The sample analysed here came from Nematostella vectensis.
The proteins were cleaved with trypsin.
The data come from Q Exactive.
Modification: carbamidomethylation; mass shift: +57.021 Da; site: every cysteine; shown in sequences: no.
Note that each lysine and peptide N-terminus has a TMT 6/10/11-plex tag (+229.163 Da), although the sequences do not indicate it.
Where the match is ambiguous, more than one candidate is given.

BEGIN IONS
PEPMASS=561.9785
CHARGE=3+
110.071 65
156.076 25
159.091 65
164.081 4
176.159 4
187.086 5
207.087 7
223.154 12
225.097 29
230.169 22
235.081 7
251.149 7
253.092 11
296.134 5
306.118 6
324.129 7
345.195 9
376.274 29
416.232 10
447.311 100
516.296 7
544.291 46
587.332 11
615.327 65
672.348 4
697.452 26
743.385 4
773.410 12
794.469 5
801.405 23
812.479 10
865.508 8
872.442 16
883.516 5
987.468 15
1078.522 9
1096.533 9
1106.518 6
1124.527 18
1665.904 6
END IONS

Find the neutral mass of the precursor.
Result 1682.914 Da; calc: (m/z − 1.00728) × 3.

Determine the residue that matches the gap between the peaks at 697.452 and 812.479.
It works out to 115.027, which fits asparagine (N) with deamidation (residue mass 115.027).

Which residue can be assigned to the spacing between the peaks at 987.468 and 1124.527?
Difference 137.059, in line with histidine (H) (residue mass 137.059).

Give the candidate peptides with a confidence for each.
DAQAWAN[+0.9840]HIAK [secure]

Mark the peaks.
ion	m/z
y2	447.311
imm. H	110.071
imm. W	159.091
b4	615.327
b3	544.291
internal N[+0.9840]H-CO	225.097
y1	376.274
y4	697.452
b5	801.405
cleaved tag	230.169
b8	1124.527
b6	872.442
b7	987.468
a5	773.410
internal HI-CO	223.154
internal N[+0.9840]H	253.092
a4	587.332
y5	812.479
b2	416.232
b1	345.195
a8	1096.533
a3	516.296
internal AN[+0.9840]H	324.129
internal HI	251.149
b8-H2O	1106.518
y6	883.516

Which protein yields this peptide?
SCP domain-containing protein (NEMVEDRAFT_v1g214210, A7SLP0), residues 32 to 42.

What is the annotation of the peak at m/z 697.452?
It is y4 at m/z 697.452: the last 4 residues (HIAK), charge 1+.

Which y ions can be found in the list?
y1, y2, y4, y5 and y6.